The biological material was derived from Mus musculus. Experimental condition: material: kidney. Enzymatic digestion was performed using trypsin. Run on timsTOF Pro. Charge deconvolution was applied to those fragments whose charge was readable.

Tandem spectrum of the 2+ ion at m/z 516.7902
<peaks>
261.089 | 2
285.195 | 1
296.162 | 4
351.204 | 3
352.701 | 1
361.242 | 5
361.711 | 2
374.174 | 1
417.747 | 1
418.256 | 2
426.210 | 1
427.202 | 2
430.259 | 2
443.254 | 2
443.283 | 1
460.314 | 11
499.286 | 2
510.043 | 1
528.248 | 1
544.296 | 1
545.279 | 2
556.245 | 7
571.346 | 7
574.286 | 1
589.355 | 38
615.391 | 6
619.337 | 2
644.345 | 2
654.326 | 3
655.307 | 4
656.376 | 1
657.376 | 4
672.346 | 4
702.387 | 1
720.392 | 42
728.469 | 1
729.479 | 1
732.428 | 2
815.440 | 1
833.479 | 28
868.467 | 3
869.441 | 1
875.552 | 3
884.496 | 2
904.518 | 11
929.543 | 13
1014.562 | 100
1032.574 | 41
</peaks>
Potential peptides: {"QALMEVK[hydroxyisobutyryl]K": "strong, 90%"}
Calculated monoisotopic mass: 1031.5685 Da
Mass error: -2.6 ppm
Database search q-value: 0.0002
Taxon: Mus musculus
Observed mass: 1031.566 Da
Order not shown by the fragments: K7-K8
Peak labels:
<peaks>
261.089 | 2 internal ME
285.195 | 1 a_3
296.162 | 4 b_3-NH3
351.204 | 3 ?
352.701 | 1 ?
361.242 | 5 y_2
361.711 | 2 ?
374.174 | 1 internal LME
417.747 | 1 ?
418.256 | 2 ?
426.210 | 1 b_4-H2O
427.202 | 2 b_4-NH3
430.259 | 2 ?
443.254 | 2 ?
443.283 | 1 y_3-NH3
460.314 | 11 y_3
499.286 | 2 ?
510.043 | 1 ?
528.248 | 1 ?
544.296 | 1 ?
545.279 | 2 ?
556.245 | 7 b_5-NH3
571.346 | 7 y_4-H2O
574.286 | 1 internal MEVK[hydroxyisobutyryl]
589.355 | 38 y_4
615.391 | 6 ?
619.337 | 2 ?
644.345 | 2 a_6
654.326 | 3 b_6-H2O
655.307 | 4 b_6-NH3
656.376 | 1 ?
657.376 | 4 ?
672.346 | 4 b_6
702.387 | 1 y_5-H2O
720.392 | 42 y_5
728.469 | 1 ?
729.479 | 1 ?
732.428 | 2 ?
815.440 | 1 ?
833.479 | 28 y_6
868.467 | 3 b_7-H2O
869.441 | 1 b_7-NH3
875.552 | 3 ?
884.496 | 2 ?
904.518 | 11 y_7
929.543 | 13 ?
1014.562 | 100 ?
1032.574 | 41 p
</peaks>